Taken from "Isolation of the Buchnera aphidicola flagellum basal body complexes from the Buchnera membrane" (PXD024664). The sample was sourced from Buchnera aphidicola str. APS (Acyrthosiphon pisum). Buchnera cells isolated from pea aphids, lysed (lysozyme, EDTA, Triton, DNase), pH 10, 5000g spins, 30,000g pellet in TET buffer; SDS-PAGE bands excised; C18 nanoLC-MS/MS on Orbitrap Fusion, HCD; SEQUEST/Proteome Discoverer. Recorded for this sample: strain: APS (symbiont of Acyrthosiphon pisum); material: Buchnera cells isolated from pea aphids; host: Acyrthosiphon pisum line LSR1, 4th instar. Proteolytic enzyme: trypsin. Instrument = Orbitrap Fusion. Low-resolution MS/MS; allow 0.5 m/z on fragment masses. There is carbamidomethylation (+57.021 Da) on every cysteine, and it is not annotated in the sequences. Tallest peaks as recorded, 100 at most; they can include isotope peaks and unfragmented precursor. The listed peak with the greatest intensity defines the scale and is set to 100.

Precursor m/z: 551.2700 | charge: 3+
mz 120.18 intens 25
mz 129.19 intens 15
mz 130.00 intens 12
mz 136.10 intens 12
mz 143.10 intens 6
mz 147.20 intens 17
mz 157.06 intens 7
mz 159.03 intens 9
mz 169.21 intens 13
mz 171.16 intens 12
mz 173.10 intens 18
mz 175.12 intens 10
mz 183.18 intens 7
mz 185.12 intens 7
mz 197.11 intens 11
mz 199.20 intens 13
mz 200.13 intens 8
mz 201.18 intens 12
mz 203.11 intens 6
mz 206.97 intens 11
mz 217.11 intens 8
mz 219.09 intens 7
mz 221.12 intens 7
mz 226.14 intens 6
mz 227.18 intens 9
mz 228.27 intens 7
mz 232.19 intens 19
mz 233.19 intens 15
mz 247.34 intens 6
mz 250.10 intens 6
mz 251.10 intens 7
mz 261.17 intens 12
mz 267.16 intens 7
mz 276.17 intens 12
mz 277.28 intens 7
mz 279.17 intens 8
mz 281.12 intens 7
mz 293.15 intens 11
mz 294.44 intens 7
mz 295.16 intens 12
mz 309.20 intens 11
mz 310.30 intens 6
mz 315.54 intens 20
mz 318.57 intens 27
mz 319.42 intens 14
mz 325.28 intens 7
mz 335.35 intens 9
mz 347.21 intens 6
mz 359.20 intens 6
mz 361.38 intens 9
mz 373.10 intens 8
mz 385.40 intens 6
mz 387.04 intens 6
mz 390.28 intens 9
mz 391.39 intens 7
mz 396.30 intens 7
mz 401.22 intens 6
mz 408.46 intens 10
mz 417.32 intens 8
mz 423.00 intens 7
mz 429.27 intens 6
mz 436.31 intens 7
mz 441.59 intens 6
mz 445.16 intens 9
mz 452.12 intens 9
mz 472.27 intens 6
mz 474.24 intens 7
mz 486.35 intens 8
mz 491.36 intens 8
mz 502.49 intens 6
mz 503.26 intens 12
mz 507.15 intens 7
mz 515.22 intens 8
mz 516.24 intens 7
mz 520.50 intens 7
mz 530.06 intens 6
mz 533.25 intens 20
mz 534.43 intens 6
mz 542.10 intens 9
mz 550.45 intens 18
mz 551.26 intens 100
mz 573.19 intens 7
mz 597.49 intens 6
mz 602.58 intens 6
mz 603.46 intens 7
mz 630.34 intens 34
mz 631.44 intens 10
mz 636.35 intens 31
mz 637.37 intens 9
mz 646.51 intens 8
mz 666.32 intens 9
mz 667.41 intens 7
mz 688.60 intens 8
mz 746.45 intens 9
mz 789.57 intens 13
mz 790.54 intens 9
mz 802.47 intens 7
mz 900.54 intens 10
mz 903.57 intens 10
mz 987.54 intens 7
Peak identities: y1+ +R 175.12 | y2+ +G 232.19 | y3+ +D 347.21 | y4+ +W 533.25 | y5+ +P 630.34 | y7+ +GD 802.47 | y8+ +T 903.57 | b4++ 261.17 | b5+ +D 636.35 | y4-H2O+ 515.22 | a1+ 129.19 | imm W 159.03 | y4+ iso1 534.43 | y5+ iso1 631.44 | b5+ iso1 637.37
Likeliest peptide: RHNLDLTGDPWDGR, probability 0.99
Modified residues: none; Formula: C70H106N24O23; Monoisotopic mass: 1650.7863 Da; Cleavages seen: 9 of 13; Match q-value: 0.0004; Neutral mass: 1650.788 Da; Order not shown by the fragments: R1-L4, G8-D9